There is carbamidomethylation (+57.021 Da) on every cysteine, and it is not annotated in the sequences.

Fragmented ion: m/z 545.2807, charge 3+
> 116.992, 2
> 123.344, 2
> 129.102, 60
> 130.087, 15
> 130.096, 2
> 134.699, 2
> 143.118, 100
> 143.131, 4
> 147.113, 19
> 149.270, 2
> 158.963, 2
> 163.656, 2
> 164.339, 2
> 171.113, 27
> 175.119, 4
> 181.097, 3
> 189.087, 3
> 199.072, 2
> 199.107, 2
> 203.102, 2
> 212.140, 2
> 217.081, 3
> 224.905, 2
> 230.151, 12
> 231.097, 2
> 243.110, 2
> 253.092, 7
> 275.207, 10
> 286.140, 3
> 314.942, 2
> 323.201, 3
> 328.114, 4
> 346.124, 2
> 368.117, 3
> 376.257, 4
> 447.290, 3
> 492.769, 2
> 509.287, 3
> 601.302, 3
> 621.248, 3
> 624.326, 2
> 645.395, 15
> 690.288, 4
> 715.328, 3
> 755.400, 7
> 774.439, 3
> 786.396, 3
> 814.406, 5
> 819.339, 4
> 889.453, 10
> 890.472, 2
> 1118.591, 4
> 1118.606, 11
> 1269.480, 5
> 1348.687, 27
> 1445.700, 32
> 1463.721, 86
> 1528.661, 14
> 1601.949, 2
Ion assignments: 129.102 [y1-H2O]; 130.087 [y1-NH3]; 143.118 [a2]; 147.113 [y1]; 171.113 [b2]; 181.097 [int(PT-H2O)]; 189.087 [int(DT-CO)]; 199.072 [int(DT-H2O)]; 199.107 [int(PT)]; 203.102 [int(TE-CO)]; 212.140 [int(TK-H2O)]; 217.081 [int(DT)]; 230.151 [int(TK)]; 231.097 [int(TE)]; 275.207 [y2]; 286.140 [b3]; 323.201 [y6^2]; 328.114 [int(DTE-H2O)]; 346.124 [int(DTE)]; 376.257 [y3]; 447.290 [y4]; 509.287 [y9^2]; 624.326 [y11^2]; 645.395 [y6]; 774.439 [y7]; 889.453 [y8]; 1118.606 [y10]; 1348.687 [y12]; 1445.700 [y13-H2O]; 1463.721 [y13]
Best hit: AVDTETKDEPTATKK 0.99
Mods: none | Chemical formula: C68H116N18O28 | Calculated mass: 1632.8206 Da | Backbone bonds with an ion: 12 of 14 | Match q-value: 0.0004 | Source protein: HMG box domain-containing protein (BJF96_g4266, A0A2J8CP06) | Protein positions: 326-340 | Protein's organism: Verticillium dahliae | Precursor neutral mass: 1632.820 Da | Stretches of unproven order: A1-V2, P10-T11

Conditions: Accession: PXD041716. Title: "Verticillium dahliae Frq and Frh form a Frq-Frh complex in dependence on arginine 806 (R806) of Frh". Sample source (organism): Verticillium dahliae JR2. Conditions of this sample: strain: JR2; material: mycelium; medium: simulated xylem medium; time: 2 days; extract: GFP pull-down eluate. Digestion enzyme: trypsin. MS instrument: Q Exactive HF. Multiply charged fragments may be listed at their singly charged m/z, since the data were charge-deconvoluted.